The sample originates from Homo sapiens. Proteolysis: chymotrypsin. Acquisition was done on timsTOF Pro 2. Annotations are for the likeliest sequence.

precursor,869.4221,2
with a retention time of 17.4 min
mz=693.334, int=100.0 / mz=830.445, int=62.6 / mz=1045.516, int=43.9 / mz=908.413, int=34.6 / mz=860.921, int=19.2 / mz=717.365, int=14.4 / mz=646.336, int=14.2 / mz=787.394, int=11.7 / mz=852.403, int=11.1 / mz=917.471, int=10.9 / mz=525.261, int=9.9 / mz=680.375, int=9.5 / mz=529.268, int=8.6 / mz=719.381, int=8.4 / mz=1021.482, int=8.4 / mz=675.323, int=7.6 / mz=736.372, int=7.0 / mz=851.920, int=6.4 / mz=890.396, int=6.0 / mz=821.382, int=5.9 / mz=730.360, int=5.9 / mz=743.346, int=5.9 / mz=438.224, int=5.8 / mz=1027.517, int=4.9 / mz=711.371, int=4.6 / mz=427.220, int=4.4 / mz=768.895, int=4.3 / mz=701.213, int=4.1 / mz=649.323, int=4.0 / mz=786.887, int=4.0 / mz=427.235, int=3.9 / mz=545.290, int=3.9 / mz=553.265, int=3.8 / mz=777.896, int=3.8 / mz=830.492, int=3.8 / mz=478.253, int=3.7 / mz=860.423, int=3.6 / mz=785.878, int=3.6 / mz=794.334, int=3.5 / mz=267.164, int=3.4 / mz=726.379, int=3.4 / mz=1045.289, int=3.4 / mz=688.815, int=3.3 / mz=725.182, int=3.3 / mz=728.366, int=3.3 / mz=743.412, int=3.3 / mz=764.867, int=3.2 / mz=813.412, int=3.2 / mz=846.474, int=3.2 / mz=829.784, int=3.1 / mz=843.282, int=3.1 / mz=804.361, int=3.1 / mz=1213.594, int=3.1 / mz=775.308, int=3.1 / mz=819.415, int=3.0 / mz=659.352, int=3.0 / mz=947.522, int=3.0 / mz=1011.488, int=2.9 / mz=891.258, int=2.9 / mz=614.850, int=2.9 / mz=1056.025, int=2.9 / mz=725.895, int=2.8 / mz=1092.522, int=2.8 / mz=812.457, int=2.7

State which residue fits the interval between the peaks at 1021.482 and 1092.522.
The observed gap, 71.040, agrees with the residue mass of alanine (A), 71.037.

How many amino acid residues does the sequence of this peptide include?
Peptide length = 17 residues.

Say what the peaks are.
693.334 [y7], 821.382 [y8 +Q], 908.413 [y9 +S], 1021.482 [y10 +I], 1092.522 [y11 +A], 768.895 [y15^2], 646.336 [b6], 717.365 [b7 +A], 830.445 [b8 +I], 917.471 [b9 +S], 1045.516 [b10 +Q], 1213.594 [b12 +PA], 736.372 [b15^2 +SGN], 786.887 [b16^2 +T], 675.323 [y7-18], 804.361 [y8-17], 890.396 [y9-18], 812.457 [b8-18], 813.412 [b8-17], 1027.517 [b10-18], 777.896 [b16-18^2], 860.423 [p-18^2], 860.921 [p-17^2]

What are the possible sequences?
SNSKQTAISQPASGNTF - 99%

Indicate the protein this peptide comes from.
Ubiquitin-associated protein 2-like (UBAP2L, Q14157), residues 317 to 333.

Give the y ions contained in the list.
y7, y8, y9, y10, y11 and y15.

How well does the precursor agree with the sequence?
The computed m/z is 869.4237; the error is therefore -1.9 ppm.